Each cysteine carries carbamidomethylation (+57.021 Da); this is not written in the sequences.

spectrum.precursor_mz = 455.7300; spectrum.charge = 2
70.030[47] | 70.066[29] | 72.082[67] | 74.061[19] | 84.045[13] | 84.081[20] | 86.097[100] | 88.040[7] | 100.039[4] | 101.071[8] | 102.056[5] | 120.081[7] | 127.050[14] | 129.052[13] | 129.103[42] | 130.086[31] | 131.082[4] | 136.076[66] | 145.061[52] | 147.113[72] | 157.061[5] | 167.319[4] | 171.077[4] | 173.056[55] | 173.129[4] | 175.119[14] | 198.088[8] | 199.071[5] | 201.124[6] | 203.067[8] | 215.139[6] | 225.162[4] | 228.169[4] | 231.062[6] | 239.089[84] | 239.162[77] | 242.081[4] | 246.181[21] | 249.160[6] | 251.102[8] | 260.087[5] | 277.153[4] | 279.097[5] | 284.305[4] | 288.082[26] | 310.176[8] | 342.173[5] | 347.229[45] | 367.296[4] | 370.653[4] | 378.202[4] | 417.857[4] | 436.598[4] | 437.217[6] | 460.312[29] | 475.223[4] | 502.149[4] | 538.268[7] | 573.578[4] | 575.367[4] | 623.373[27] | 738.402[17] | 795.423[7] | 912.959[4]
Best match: N(deam)GDYITVK [0.99]
Modifications: deamidation on N1; Elemental formula: C40H63N9O15; Monoisotopic mass: 909.4444 Da; Precursor neutral mass: 909.445 Da; Order not shown by the fragments: none
Ion assignments:
V immonium: 72.082
T immonium: 74.061
K-17 immonium: 84.081
L/I immonium: 86.097
a1: 88.040
y1-18: 129.103
y1-17: 130.086
Y immonium: 136.076
a2: 145.061
y1: 147.113
b2: 173.056
internal TV-28: 173.129
internal TV: 201.124
internal IT: 215.139
y2-18: 228.169
y2: 246.181
internal YI-28: 249.160
internal DY-28: 251.102
a3: 260.087
internal YI: 277.153
internal DY: 279.097
b3: 288.082
y3: 347.229
internal YIT: 378.202
y4: 460.312
y5: 623.373
y6: 738.402
y7: 795.423

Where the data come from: Organism of origin: Homo sapiens. Proteomic profiling of human erythropoiesis, with erythroid cells differentiated in culture from umbilical cord blood progenitors and sampled at seven stages of differentiation. Proteins were quantified label-free across the differentiation time course. Erythroid cells differentiated in vitro from cord blood; protein digestion and label-free LC-MS/MS on a Q Exactive. Digestion enzyme: trypsin. Fragmentation used: HCD.